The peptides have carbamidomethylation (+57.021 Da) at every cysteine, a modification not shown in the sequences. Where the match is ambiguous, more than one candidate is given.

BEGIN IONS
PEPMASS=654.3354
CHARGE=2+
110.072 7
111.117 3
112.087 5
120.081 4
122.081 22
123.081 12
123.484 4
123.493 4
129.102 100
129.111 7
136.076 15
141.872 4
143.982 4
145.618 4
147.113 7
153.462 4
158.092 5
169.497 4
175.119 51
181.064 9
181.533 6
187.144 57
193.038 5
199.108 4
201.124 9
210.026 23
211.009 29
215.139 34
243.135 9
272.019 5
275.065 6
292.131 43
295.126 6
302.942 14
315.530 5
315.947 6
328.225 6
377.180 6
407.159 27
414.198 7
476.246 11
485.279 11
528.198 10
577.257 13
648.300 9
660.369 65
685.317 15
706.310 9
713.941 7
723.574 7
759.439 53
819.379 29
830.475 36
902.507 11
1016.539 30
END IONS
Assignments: {"175.119": "y1", "377.180": "y3", "476.246": "y4", "660.369": "y6", "759.439": "y7", "830.475": "y8", "1016.539": "y10", "292.131": "b2", "407.159": "b3", "648.300": "b6", "158.092": "y1-NH3", "112.087": "immonium R-NH3"}
Interpretation: M[Dioxidation]KDAAVAIVSDR [80%]; alternatively something else [20%]

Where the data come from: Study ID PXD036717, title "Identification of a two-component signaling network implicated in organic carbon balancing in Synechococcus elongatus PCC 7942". The sample under study is from Synechococcus elongatus PCC 7942 = FACHB-805. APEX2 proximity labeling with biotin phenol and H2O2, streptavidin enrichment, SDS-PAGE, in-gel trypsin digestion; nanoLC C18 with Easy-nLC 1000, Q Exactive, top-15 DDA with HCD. The sample: strain: PCC 7942; material: cells; genotype: sucrose export strain (CscB-SPS); extract: streptavidin-enriched biotinylated proteins; comparison: ManS-APEX2 bait versus parent strain without fusion. Protease used: trypsin. MS used: Q Exactive. Note that fragments of known charge are reported as if singly charged.